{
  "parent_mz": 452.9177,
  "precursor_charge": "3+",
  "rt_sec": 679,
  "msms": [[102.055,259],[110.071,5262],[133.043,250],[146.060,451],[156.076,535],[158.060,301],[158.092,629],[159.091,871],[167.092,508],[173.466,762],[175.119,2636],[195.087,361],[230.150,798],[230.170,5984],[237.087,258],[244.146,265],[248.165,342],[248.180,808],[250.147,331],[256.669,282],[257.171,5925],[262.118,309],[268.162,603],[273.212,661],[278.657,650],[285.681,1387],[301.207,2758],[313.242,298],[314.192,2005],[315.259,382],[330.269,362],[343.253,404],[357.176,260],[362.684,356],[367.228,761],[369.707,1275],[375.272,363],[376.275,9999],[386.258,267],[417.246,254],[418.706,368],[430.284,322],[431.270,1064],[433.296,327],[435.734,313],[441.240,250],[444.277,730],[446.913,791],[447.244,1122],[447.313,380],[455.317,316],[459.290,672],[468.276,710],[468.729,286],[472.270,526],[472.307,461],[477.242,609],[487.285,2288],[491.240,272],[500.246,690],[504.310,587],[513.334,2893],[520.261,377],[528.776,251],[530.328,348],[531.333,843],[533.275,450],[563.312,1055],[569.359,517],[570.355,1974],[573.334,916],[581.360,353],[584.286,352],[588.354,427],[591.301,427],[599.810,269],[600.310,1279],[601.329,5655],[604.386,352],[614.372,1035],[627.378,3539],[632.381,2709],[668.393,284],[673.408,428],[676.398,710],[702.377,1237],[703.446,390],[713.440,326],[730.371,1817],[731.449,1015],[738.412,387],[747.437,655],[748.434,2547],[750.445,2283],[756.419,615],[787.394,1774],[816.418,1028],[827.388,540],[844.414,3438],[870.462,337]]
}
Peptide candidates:
* [TMT6plex]-AWNEGGHK[TMT6plex] (high)
Modifications: a TMT 6/10/11-plex tag on the N-terminus and a TMT 6/10/11-plex tag on K8
Bonds covered: 7 of 7
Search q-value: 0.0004
Source protein: MYND-type domain-containing protein (CTHT_0062990, G0SE98)
Position in protein: 289-296
Species: Chaetomium thermophilum
Observed mass: 1355.731 Da
Stretches of unproven order: none
What each peak is: y(1) 376.275, whole tag 230.170, y(2)++ 257.171, b(3) 601.329, Imm-H 110.071, y(4) 627.378, b(6) 844.414, y(2) 513.334, b(1) 301.207, b(2) 487.285, y(4)++ 314.192, y(3) 570.355, b(4) 730.371, b(5) 787.394, y(3)++ 285.681, y(5)-H2O++ 369.707, a(4) 702.377, parent-NH3+++ 447.244, a(6) 816.418, a(3) 573.334, Imm-W 159.091, parent-H2O+++ 446.913, a(2) 459.290, a(1) 273.212, y(5) 756.419, b(6)-NH3 827.388, internal GH-CO 167.092, y(5)-H2O 738.412, y(7)-NH3++ 520.261, internal GH 195.087, y(6) 870.462, y(6)++ 435.734, b(7)++ 491.240, Imm-E 102.055, y(7)++ 528.776

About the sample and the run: Sample species: Thermochaetoides thermophila. Sample conditions: strain: CGMCC 3.17990; material: mycelium; medium: CCM medium; time: 3 days growth; temperature: 30, 50 and 55 °C mixed in one TMT set; fraction: 2. The protease used was trypsin. Which instrument and fragmentation? Q Exactive Plus and HCD.